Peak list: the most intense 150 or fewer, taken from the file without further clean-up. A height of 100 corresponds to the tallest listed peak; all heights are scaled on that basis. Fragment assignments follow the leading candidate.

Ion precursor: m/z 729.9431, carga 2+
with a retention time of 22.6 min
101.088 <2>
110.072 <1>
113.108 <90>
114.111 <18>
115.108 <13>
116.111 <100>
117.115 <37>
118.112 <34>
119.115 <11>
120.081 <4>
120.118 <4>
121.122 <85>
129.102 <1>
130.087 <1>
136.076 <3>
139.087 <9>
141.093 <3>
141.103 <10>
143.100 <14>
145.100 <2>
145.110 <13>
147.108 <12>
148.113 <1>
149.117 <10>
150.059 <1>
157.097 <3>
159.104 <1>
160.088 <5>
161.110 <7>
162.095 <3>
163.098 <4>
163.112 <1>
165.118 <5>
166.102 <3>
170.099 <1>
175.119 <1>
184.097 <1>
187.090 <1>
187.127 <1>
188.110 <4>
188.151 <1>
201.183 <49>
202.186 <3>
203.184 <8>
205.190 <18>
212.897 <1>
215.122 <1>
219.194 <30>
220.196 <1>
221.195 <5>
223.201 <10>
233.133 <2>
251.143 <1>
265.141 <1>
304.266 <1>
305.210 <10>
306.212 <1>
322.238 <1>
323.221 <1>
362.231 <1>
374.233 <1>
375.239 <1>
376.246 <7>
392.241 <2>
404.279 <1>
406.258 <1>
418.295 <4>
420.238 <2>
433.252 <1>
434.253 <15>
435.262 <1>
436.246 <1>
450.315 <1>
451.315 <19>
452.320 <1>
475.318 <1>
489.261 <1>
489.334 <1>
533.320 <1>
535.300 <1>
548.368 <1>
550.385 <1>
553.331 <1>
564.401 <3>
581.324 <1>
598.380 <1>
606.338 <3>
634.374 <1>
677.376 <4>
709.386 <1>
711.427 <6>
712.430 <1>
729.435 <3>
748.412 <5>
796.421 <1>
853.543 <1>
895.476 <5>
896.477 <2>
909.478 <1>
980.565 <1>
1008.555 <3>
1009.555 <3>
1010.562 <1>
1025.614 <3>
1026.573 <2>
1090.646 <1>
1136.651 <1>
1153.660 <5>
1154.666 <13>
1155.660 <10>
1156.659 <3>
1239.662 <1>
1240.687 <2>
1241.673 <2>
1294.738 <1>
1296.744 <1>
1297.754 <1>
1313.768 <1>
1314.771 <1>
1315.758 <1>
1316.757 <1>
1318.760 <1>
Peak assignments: reporter = 113.108, reporter = 114.111, reporter = 115.108, reporter = 116.111, reporter = 117.115, reporter = 118.112, reporter = 119.115, reporter = 120.118, reporter = 121.122, cleaved tag = 305.210, cleaved tag iso1 = 306.212, a1+ = 406.258, b1+ = 434.253, y1+ = 451.315, y1+ iso1 = 452.320, b2+ = 535.300, y2+ = 564.401, b3+ = 606.338, b4+ = 677.376, b5+ = 748.412, y5+ = 853.543, b6+ = 895.476, b6+ iso1 = 896.477, a7+ = 980.565, b7+ = 1008.555, b7+ iso1 = 1009.555, b7+ iso2 = 1010.562, y7+ = 1025.614
Proposed peptides:
  [+304.2054]-ETAAAFLK[+304.2054], probability 0.99
Modifications: an iTRAQ 8-plex tag on the N-terminus and an iTRAQ 8-plex tag on K8 | Elemental formula: C53[13C]14H111N15[15N]2O18 | Error: +0.9 ppm | Explained intensity: 57% | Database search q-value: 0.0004 | Precursor neutral mass: 1457.872 Da

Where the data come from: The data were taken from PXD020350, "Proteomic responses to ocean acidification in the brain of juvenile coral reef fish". The biological material was derived from Acanthochromis polyacanthus. The sample: material: whole brain; time: juvenile, 5 weeks old; extract: protein, tryptic peptides, SCX fractionated; mixed channels: control and elevated CO2 (short-term, long-term, inter-generational) for sensitive and tolerant parental phenotypes. Peptides were generated by digestion with trypsin. The instrument in this experiment was Q Exactive HF.